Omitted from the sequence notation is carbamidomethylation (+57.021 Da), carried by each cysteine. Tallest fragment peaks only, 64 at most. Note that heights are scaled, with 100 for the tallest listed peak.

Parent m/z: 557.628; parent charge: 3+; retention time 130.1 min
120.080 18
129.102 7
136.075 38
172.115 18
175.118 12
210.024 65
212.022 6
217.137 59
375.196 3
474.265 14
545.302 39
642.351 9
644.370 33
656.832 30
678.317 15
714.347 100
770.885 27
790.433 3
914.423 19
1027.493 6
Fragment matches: {"y1": 175.118, "y3": 375.196, "y4": 474.265, "y5": 545.302, "y6": 644.370, "b8": 914.423, "b9": 1027.493}
ID: KLDNDEQALVAVAER (0.90)
Formula: C70H119N21O26; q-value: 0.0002; From protein: Uncharacterized protein (PP_0695, Q88Q03); Neutral mass: 1669.862 Da; Residues whose order the peaks leave open: K1-A8, A13-E14

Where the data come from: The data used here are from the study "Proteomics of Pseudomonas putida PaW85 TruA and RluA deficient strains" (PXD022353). Origin (species): Pseudomonas putida KT2440. Sample details: strain: PaW85 (KT2440 isogenic); material: whole cells; genotype: rluA deletion; medium: M9 glucose + casamino acids; time: mid-log phase. Proteolysis: trypsin. MS/MS acquired on LTQ Orbitrap XL.